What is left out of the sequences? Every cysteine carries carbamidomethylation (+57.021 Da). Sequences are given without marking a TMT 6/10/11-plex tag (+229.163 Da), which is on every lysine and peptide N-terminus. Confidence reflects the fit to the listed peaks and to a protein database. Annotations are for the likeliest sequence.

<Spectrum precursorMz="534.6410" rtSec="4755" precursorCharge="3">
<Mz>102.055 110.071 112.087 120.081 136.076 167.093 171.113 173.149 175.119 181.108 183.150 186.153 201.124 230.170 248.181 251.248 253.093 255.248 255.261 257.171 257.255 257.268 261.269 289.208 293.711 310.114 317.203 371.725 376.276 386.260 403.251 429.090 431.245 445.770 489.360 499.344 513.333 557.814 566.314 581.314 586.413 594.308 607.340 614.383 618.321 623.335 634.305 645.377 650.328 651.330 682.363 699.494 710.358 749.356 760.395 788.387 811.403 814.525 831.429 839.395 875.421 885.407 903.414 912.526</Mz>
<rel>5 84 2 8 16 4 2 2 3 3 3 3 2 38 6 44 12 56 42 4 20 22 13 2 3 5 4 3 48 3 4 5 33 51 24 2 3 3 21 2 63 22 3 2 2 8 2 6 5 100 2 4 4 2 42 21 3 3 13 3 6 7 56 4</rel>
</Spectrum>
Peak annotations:
376.276 → y1
489.360 → y2
586.413 → y3
293.711 → y3^2+
699.494 → y4
814.525 → y5
317.203 → b1
431.245 → b2
594.308 → b3
651.330 → b4
788.387 → b5
903.414 → b6
634.305 → b4-NH3
885.407 → b6-H2O
289.208 → a1
403.251 → a2
566.314 → a3
623.335 → a4
760.395 → a5
875.421 → a6
253.093 → int. HD
310.114 → int. GHD
110.071 → immonium H
136.076 → immonium Y
230.170 → intact tag
Leading candidate: SNYGHDIPLK
Certainty: 99%
Mods: only the fixed ones; Formula: C67[13C]8H118N16[15N]2O20; Mass error: +2.0 ppm; Neutral mass: 1600.901 Da; Stretches of unproven order: none

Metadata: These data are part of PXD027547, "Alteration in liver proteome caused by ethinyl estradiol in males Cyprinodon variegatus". The material is from Cyprinodon variegatus. Experimental condition: run type: fraction series; material: liver; sex: male; TMT mix: 5 ethinyl estradiol 100 ng/L pools and 5 solvent control (DMSO) pools; time: 7 days exposure. Protease for the digest: trypsin. Instrument | LTQ Orbitrap Elite.